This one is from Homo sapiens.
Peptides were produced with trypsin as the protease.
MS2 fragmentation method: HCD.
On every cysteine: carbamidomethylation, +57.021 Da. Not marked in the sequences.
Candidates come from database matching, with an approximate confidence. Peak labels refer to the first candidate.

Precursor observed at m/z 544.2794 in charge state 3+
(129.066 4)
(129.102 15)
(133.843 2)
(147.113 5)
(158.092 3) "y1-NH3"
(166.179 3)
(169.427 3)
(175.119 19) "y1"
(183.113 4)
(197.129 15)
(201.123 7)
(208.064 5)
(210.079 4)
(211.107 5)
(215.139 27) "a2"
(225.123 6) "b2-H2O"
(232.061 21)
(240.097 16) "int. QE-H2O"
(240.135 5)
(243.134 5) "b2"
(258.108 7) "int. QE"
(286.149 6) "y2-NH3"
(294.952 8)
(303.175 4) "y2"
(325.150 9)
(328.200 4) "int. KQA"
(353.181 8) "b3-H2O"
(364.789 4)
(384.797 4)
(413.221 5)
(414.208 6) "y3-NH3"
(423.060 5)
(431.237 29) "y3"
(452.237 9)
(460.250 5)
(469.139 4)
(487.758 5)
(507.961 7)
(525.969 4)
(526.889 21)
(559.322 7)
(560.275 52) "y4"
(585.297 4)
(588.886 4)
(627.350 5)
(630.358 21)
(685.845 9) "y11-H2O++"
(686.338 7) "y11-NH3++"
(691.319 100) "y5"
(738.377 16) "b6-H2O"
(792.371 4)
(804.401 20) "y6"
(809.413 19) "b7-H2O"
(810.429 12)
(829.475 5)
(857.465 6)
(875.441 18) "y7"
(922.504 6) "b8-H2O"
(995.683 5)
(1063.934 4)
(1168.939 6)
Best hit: ELQEKQALMEQQR, confident, 99%
Mods: none; Monoisotopic mass: 1629.8145 Da; Precursor error: +1.2 ppm; Share of listed intensity explained: 59%; Organism: Homo sapiens; Order not fixed by the main ion series: E1-L2, Q3-Q6